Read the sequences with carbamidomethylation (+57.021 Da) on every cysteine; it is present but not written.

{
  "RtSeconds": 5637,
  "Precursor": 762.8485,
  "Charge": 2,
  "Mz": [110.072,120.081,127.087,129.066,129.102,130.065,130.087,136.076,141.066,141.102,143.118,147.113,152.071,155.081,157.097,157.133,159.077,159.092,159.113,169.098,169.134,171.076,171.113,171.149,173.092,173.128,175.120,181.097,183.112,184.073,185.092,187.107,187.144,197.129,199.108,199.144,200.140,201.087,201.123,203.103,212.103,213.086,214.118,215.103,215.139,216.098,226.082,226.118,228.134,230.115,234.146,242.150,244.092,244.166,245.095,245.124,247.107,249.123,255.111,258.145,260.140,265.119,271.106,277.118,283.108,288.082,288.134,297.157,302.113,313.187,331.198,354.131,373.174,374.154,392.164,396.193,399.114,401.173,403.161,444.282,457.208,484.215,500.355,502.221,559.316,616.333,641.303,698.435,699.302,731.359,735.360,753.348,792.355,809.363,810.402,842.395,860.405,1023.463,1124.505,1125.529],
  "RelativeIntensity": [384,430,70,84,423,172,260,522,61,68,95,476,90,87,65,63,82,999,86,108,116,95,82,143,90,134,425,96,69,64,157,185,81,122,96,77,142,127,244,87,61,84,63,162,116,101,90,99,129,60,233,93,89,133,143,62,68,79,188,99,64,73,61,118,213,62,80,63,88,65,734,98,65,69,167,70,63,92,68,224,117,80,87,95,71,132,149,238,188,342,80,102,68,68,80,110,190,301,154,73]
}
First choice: VDWTYEN[Deamidated]GDLPSK (prob. 0.99)
Mods: deamidation on N7 | Molecular formula: C68H97N15O25 | Calculated mass: 1523.6780 Da | Explained intensity: 40% | Cleavages seen: 11 of 12 | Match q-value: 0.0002 | Precursor neutral mass: 1523.682 Da
Peak assignments: 129.102 (y1-H2O), 130.087 (y1-NH3), 136.076 (immonium Y), 147.113 (y1), 159.092 (immonium W), 187.107 (a2), 215.103 (b2), 234.146 (y2), 288.082 (internal N[Deamidated]GD), 313.187 (y3-H2O), 331.198 (y3), 403.161 (internal DWT), 444.282 (y4), 484.215 (b4-H2O), 502.221 (b4), 559.316 (y5), 616.333 (y6), 731.359 (y7), 842.395 (y8-H2O), 860.405 (y8), 1023.463 (y9), 1124.505 (y10)

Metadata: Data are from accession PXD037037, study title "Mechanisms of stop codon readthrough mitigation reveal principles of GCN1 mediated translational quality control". Species in the dataset: Caenorhabditis elegans and Homo sapiens. The study examines how metazoan cells clear proteins made by stop codon readthrough into the 3′UTR, involving the BAG6 chaperone complex and the ribosome collision sensor GCN1. Proteomics covers affinity pull-downs (GFP-Trap interactome and mRNA pull-down of a YFP reporter) from C. elegans and samples from human HEK293 cells. Protease used: trypsin. The measurements used Q Exactive HF as the mass spectrometer and HCD for fragmentation.